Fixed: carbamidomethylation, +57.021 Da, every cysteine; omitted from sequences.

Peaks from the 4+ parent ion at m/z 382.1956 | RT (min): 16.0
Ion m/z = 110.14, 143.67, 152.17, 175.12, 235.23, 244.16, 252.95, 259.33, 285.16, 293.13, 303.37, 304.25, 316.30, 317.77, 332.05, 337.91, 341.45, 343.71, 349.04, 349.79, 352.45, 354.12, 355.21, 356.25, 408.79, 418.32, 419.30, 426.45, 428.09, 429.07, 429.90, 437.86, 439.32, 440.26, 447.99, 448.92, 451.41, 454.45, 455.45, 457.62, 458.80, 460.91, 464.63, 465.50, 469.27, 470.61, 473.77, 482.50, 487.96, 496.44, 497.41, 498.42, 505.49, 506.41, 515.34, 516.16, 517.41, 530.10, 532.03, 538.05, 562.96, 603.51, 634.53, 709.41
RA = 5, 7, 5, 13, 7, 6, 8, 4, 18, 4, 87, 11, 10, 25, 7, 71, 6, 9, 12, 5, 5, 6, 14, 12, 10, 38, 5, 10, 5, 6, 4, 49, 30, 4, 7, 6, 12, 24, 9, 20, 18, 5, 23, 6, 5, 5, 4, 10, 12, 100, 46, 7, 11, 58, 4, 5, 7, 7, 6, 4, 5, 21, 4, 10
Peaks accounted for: b8-18^2 (496.44) | y2 (303.37) | y8^2 (506.41) | y7^2 (437.86) | y3 (418.32) | b7-18^2 (439.32) | y11^3 (454.45) | b10-18^2 or y10-18^2 (603.51) | b2-18 or y2-18 (285.16) | y1 (175.12) | b8^2 (505.49) | y5^2 (316.30) | b10^3 or y10^3 (408.79) | y4 (517.41) | y9^2 (562.96) | H immonium (110.14) | y3 13C (419.30) | b4 (515.34)
Best candidate: (+27.99)-HHVLHDQNVDKR
Probability: 75%
Competing matches: anything else (25%)
Neutral mass: 1524.753 Da

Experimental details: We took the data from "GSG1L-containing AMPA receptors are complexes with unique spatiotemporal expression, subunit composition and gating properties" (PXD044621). Organism of origin: Rattus norvegicus. The study characterises AMPA receptor complexes containing the auxiliary subunit GSG1L in rat brain. GSG1L-containing complexes were affinity purified from solubilized brain membranes of wild-type rats with three anti-GSG1L antibodies, with GSG1L knockout brain as negative control, and co-purified proteins were quantified by LC-MS/MS. Experimental condition: material: brain membranes; extract: affinity purified protein complexes, in-gel tryptic digest. Digestion: trypsin. Source instrument: LTQ Orbitrap Elite. Expect fragment mass errors of up to 0.5 m/z.